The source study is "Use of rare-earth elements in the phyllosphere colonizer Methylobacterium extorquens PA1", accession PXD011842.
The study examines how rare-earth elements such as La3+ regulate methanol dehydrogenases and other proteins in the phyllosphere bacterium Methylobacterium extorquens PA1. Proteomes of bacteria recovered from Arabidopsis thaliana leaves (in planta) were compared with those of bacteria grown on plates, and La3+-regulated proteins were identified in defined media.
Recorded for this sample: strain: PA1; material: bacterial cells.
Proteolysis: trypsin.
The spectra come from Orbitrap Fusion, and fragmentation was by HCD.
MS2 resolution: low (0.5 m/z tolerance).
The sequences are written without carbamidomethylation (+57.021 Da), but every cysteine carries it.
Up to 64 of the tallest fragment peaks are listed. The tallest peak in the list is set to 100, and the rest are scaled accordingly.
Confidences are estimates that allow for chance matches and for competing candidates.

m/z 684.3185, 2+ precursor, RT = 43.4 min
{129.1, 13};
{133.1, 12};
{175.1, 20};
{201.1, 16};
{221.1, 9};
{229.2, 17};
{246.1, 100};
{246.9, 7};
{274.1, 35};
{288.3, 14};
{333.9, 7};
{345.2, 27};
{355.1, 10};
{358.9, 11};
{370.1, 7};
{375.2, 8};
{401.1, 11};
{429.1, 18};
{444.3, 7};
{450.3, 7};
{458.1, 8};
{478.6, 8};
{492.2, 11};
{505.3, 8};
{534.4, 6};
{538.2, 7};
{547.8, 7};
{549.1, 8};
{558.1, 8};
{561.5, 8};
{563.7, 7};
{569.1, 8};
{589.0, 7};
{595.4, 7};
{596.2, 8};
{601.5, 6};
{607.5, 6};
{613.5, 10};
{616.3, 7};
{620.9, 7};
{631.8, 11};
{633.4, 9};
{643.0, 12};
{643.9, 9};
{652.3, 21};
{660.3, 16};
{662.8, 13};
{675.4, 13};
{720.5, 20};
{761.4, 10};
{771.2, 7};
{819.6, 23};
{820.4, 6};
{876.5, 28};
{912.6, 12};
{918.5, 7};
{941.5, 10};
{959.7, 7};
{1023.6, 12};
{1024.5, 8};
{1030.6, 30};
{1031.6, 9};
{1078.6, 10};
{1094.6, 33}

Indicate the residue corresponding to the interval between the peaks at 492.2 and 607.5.
Gap 115.3: aspartate (D), residue mass 115.0.

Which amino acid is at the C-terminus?
Arginine, written R.

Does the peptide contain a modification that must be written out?
Yes, list oxidation on M4.

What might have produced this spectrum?
  CIAM(+15.99)DTSEGLVR - 99%

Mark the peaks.
y(1) at 175.1 | y(4) at 444.3 | y(6) at 660.3 | y(7) at 761.4 | y(8) at 876.5 | y(9) at 1023.6 | y(10) at 1094.6 | y(10) 2+ at 547.8 | b(3) at 345.2 | b(4) at 492.2 | b(5) at 607.5 | a(1) at 133.1 | a(2) at 246.1 | b(2) or y(2) at 274.1 | p-H2O 2+ at 675.4 | y(9) 13C at 1024.5

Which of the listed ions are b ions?
b3, b4 and b5.

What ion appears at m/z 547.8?
The ion y(10) 2+ gives the peak at m/z 547.8; it corresponds to the last 10 residues (AMDTSEGLVR), charge 2+.

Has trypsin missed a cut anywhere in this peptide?
Missed sites: 0.